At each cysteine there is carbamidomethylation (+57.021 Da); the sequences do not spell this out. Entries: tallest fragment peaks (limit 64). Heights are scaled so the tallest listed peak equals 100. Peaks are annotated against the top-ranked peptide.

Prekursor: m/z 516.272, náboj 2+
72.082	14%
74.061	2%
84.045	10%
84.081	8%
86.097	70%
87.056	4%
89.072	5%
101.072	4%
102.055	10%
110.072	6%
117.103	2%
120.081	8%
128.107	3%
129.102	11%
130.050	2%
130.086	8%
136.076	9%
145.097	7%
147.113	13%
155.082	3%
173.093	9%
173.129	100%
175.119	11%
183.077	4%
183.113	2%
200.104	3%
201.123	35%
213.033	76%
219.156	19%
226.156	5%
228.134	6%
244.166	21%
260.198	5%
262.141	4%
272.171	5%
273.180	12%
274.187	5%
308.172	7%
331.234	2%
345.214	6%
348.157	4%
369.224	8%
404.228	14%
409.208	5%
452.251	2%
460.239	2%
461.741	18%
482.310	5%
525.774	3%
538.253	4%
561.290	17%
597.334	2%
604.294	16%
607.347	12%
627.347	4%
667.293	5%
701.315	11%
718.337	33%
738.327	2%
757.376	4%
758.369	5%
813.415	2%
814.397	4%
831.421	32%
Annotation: 147.113 is y_1, 244.166 is y_2, 345.214 is y_3, 460.239 is y_4, 604.294 is y_6, 718.337 is y_7, 831.421 is y_8, 201.123 is b_2, 129.102 is y_1-H2O, 130.086 is y_1-NH3, 226.156 is y_2-H2O, 701.315 is y_7-NH3, 813.415 is y_8-H2O, 814.397 is y_8-NH3, 183.113 is b_2-H2O, 173.129 is a_2, 228.134 is internal IN, 74.061 is Imm-T, 84.081 is Imm-K-NH3, 86.097 is Imm-L/I, 87.056 is Imm-N
Candidates:
  SIINGSDTPK	99%
Mods: none | Molecular formula: C43H74N12O17 | Backbone bonds with an ion: 7 of 9 | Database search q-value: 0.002 | Protein match: IP09348p (Dmel\CG13144, Q9VKU4) | Residues: 96-105 | Taxon: Drosophila melanogaster | Precursor neutral mass: 1030.529 Da | Residues whose order the peaks leave open: S1-I2, G5-S6

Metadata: organism=Drosophila melanogaster. The peptides result from digestion with trypsin. Setup: Q Exactive HF, HCD.